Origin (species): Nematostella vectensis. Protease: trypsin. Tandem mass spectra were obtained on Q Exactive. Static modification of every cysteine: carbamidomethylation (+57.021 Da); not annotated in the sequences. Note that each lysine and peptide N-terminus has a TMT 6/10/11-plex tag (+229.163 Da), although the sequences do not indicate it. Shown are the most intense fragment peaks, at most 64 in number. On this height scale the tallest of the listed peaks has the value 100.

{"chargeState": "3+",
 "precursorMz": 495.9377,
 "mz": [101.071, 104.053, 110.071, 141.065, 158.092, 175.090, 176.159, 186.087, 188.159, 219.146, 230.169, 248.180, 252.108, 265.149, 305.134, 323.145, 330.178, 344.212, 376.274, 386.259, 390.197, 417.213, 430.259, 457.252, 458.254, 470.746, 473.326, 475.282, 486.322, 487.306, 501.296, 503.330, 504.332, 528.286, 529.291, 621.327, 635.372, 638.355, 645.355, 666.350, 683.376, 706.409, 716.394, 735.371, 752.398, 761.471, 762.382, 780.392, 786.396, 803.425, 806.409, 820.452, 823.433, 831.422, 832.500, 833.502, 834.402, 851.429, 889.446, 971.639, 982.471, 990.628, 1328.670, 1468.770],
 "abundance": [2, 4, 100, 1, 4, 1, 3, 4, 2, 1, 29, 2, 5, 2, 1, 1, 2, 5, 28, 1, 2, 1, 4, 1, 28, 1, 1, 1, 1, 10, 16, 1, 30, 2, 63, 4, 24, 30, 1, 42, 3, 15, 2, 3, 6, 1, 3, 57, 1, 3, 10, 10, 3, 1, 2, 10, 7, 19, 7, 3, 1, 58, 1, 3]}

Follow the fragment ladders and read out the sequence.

At charge 3+, a precursor m/z of 495.9377 gives a neutral mass of 1484.791 Da.

y ions read from the C-terminal end; the starting point is water plus a proton (19.018):
y1 376.274: +357.256 = K(+229.16)
y2 504.332: +128.058 = Q
y3 635.372: +131.040 = M
y4 706.409: +71.037 = A
y5 820.452: +114.043 = N
MH+ - last y ion: 665.35 = an unassigned stretch

b-ion series, N-terminus onward, starting at 1.007 (a proton):
b1 344.212: +343.205 = N with the terminal +229.16
b2 458.254: +114.042 = N
b3 529.291: +71.037 = A
b4 666.350: +137.059 = H
b5 780.392: +114.042 = N
b6 851.429: +71.037 = A
b7 982.471: +131.042 = M
How far from the last b ion to MH+ minus water? 485.32 = a gap that could be K(+229.16) + Q

The peptide comes out as NNAHNAMQK, calculated mass 1484.792 Da.

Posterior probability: 99%
Explained peaks:
  101.071 immonium Q
  104.053 immonium M
  110.071 immonium H
  158.092 internal NA-CO
  186.087 internal NA
  230.169 whole tag
  252.108 internal HN
  323.145 internal NAH
  344.212 b1
  376.274 y1
  417.213 b6-H2O 2+
  430.259 a2
  458.254 b2
  470.746 y6-NH3 2+
  486.322 y2-H2O
  487.306 y2-NH3
  501.296 a3
  504.332 y2
  529.291 b3
  635.372 y3
  638.355 a4
  666.350 b4
  706.409 y4
  752.398 a5
  762.382 b5-H2O
  780.392 b5
  803.425 y5-NH3
  820.452 y5
  823.433 a6
  834.402 b6-NH3
  851.429 b6
  982.471 b7